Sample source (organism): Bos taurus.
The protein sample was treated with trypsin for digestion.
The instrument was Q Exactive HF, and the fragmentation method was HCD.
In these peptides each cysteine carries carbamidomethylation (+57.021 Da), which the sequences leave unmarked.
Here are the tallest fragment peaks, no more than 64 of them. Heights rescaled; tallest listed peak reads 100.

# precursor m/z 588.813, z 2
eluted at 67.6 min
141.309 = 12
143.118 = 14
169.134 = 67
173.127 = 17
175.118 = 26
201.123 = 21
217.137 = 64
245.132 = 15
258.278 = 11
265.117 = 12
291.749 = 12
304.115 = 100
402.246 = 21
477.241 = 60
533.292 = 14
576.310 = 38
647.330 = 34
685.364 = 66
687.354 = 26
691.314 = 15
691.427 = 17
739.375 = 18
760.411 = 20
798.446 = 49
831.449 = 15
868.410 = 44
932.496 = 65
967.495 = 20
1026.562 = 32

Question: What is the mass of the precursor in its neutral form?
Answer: Multiplying (m/z − 1.00728) by 2 gives a neutral mass of 1175.611 Da.

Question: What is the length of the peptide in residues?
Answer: Residues: 11.

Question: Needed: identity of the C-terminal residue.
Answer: R = arginine.

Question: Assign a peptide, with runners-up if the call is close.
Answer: {"IMTALNMLGGR": "99%"}

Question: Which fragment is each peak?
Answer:
y1	175.118
y4	402.246
y5	533.292
y6	647.330
y7	760.411
y8	831.449
y9	932.496
b2	245.132
a2	217.137

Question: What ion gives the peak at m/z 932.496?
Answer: m/z 932.496: y9, the last 9 residues (TALNMLGGR), charge 1+.

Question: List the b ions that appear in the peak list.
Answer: b2.

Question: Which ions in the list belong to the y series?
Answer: y1, y4, y5, y6, y7, y8 and y9.

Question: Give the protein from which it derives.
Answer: Glucocorticoid receptor (NR3C1, A0A3Q1M7I4), residues 564 to 574.